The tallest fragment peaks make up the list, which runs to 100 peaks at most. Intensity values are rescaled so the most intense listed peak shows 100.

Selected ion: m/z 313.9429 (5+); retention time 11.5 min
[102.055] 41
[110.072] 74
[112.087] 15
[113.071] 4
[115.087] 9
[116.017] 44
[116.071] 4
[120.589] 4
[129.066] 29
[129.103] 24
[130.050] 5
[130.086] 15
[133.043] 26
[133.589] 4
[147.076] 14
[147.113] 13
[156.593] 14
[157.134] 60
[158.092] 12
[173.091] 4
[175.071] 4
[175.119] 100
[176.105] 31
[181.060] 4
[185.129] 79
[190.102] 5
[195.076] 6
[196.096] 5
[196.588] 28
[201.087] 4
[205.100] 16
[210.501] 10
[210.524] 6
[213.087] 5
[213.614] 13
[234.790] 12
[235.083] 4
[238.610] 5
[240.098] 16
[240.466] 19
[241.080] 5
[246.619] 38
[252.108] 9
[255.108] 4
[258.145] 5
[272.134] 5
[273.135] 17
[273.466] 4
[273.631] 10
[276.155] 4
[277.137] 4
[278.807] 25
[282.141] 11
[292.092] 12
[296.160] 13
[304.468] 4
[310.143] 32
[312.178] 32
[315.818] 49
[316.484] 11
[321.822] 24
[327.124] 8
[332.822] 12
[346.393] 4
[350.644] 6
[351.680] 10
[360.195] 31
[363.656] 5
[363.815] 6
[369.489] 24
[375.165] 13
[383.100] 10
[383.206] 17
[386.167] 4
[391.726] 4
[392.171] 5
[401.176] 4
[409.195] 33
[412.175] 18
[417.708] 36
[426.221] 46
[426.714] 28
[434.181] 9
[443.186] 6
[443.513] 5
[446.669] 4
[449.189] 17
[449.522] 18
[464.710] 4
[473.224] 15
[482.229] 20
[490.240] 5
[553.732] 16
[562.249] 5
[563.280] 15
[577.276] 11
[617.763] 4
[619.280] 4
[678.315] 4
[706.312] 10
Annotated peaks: 175.119 y1 +R, 312.178 y2 +H, 156.593 y2^2, 426.221 y3 +N, 213.614 y3^2, 563.280 y4 +H, 282.141 y4^2, 360.195 y5^2 +R, 240.466 y5^3, 417.708 y6^2 +D, 278.807 y6^3, 482.229 y7^2 +E, 321.822 y7^3, 562.249 y8^2 +C(+57.02), 375.165 y8^3, 185.129 b2 +LA, 158.092 y1-NH3, 409.195 y3-NH3, 205.100 y3-NH3^2, 273.631 y4-NH3^2, 351.680 y5-NH3^2, 473.224 y7-H2O^2, 553.732 y8-NH3^2, 617.763 y9-H2O^2, 296.160 b3-H2O, 157.134 a2, 173.091 internal AE-CO, 201.087 internal AE, 252.108 internal HN, 272.134 internal DR, 401.176 internal EDR, 102.055 Imm-E, 110.072 Imm-H, 112.087 Imm-R-NH3, 133.043 Imm-C(cam)
Proposed peptides:
  LAEEC(+57.02)EDRHNHR (0.99)
Mods: carbamidomethylation on C5
Elemental formula: C61H96N24O23S
Calculated monoisotopic mass: 1564.6801 Da
Precursor mass error: -1.3 ppm
Explained intensity: 53%
Bonds covered: 9 of 11
From protein: YmaF family (CD630_36200, Q181M3)
Residues: 32-43
Species: Clostridioides difficile
Order not shown by the fragments: L1-A2

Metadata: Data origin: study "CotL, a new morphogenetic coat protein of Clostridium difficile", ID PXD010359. The origin of the sample is Clostridioides difficile 630. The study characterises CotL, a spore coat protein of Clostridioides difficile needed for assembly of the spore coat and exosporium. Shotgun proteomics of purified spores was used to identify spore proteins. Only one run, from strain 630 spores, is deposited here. Experimental condition: strain: 630; material: spores; extract: total spore proteins, urea 8 M. The proteins underwent trypsin digestion. Tandem mass spectra were obtained on Q Exactive HF by means of HCD fragmentation.